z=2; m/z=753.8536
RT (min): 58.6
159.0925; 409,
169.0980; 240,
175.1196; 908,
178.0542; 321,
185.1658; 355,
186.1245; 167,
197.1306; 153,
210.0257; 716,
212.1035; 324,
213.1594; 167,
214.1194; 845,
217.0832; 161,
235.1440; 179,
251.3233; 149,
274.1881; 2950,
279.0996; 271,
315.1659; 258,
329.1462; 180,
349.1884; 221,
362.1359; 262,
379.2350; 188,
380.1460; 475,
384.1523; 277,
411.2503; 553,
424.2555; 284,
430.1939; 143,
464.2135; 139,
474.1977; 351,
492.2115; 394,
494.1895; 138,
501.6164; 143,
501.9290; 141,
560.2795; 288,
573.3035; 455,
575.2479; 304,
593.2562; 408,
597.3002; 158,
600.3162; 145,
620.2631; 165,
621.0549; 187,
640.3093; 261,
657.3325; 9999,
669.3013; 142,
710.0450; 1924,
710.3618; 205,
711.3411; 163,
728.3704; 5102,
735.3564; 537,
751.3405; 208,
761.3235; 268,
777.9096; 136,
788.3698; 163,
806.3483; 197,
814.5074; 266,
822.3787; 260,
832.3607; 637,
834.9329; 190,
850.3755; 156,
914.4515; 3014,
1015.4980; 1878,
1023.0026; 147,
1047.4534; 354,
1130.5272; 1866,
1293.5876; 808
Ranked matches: {"GGVYDTWAPGGGDVR": 0.99}
Formula: C66H95N19O22; Precursor mass error: +1.8 ppm; Share of listed intensity explained: 78%; Bonds covered: 9 of 14; Residues whose order the peaks leave open: G1-V3, G10-D13
Identified fragments:
159.0925; 409 [imm(W)],
169.0980; 240 [internal AP],
175.1196; 908 [y1],
178.0542; 321 [n/a],
185.1658; 355 [n/a],
186.1245; 167 [a3],
197.1306; 153 [n/a],
210.0257; 716 [n/a],
212.1035; 324 [internal PGG],
213.1594; 167 [n/a],
214.1194; 845 [b3],
217.0832; 161 [internal DT],
235.1440; 179 [n/a],
251.3233; 149 [n/a],
274.1881; 2950 [y2],
279.0996; 271 [internal YD],
315.1659; 258 [n/a],
329.1462; 180 [internal GGDV],
349.1884; 221 [n/a],
362.1359; 262 [internal YDT-18],
379.2350; 188 [n/a],
380.1460; 475 [internal YDT],
384.1523; 277 [internal PGGGD],
411.2503; 553 [n/a],
424.2555; 284 [n/a],
430.1939; 143 [n/a],
464.2135; 139 [a5],
474.1977; 351 [b5-18],
492.2115; 394 [b5],
494.1895; 138 [n/a],
501.6164; 143 [n/a],
501.9290; 141 [n/a],
560.2795; 288 [y6],
573.3035; 455 [n/a],
575.2479; 304 [b6-18],
593.2562; 408 [b6],
597.3002; 158 [n/a],
600.3162; 145 [n/a],
620.2631; 165 [n/a],
621.0549; 187 [n/a],
640.3093; 261 [y7-17],
657.3325; 9999 [y7],
669.3013; 142 [n/a],
710.0450; 1924 [n/a],
710.3618; 205 [y8-18],
711.3411; 163 [y8-17],
728.3704; 5102 [y8],
735.3564; 537 [n/a],
751.3405; 208 [n/a],
761.3235; 268 [b7-18],
777.9096; 136 [n/a],
788.3698; 163 [n/a],
806.3483; 197 [n/a],
814.5074; 266 [n/a],
822.3787; 260 [a8],
832.3607; 637 [b8-18],
834.9329; 190 [n/a],
850.3755; 156 [b8],
914.4515; 3014 [y9],
1015.4980; 1878 [y10],
1023.0026; 147 [n/a],
1047.4534; 354 [n/a],
1130.5272; 1866 [y11],
1293.5876; 808 [y12]

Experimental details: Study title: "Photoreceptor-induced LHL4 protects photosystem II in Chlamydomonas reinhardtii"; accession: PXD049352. The analysed material came from Chlamydomonas reinhardtii. The protein sample was treated with trypsin for digestion. Acquired on Orbitrap Exploris 480.